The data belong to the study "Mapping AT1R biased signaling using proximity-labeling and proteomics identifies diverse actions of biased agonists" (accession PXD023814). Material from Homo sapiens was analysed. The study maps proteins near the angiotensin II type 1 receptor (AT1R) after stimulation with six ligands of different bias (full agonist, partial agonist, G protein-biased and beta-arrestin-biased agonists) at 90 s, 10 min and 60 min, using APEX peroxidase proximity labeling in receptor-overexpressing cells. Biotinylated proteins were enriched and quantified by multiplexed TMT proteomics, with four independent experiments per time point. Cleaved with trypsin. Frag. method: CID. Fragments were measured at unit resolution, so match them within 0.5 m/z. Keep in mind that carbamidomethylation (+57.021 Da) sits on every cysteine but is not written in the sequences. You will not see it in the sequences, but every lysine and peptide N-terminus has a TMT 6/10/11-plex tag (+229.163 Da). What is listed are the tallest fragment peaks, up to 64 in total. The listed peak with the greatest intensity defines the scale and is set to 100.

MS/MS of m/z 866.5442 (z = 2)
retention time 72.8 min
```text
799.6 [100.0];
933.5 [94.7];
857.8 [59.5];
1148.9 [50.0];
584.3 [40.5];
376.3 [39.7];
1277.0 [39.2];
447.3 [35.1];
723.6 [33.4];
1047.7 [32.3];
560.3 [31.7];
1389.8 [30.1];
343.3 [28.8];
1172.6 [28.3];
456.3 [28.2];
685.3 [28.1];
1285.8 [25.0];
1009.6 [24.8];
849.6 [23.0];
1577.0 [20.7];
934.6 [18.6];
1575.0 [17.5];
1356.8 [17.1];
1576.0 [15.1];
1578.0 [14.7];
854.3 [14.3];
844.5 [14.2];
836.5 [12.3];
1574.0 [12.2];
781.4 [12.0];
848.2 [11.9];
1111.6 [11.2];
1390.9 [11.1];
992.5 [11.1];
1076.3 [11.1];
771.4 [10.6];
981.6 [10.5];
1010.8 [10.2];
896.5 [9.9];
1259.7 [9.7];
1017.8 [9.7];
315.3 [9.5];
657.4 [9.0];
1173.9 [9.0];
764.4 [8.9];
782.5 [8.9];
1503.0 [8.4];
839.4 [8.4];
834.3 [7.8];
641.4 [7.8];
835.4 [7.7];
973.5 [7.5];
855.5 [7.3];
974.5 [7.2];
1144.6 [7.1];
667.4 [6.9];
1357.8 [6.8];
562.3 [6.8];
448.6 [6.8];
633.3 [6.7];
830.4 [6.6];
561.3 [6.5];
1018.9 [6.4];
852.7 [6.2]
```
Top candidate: LLQTNPLYLAK
Confidence: very strong
PTMs: only the fixed ones
Monoisotopic mass: 1731.0700 Da
Error: +2.2 ppm
Matched intensity: 74%
Backbone bonds with an ion: 10 of 10
From protein: Ras GTPase-activating-like protein IQGAP2 (IQGAP2, Q13576)
Position in protein: 891-901
Organism: Homo sapiens
Observed mass: 1731.074 Da
Order not fixed by the main ion series: none
Assignments: a1 (315.3), b1 (343.3), y1 (376.3), y2 (447.3), b2 (456.3), y3 (560.3), y3 M+1 (561.3), b3 (584.3), a4 (657.4), b4-H2O (667.4), b4 (685.3), y4 (723.6), b5-H2O (781.4), b5 (799.6), y5 (836.5), p-H2O^2 (857.8), b6 (896.5), y6 (933.5), y6 M+1 (934.6), a7 (981.6), b7-NH3 (992.5), b7 (1009.6), b7 M+1 (1010.8), y7 (1047.7), a8 (1144.6), y8 (1148.9), b8 (1172.6), y9-NH3 (1259.7), y9 (1277.0), b9 (1285.8), b10 (1356.8), b10 M+1 (1357.8), y10 (1389.8), y10 M+1 (1390.9)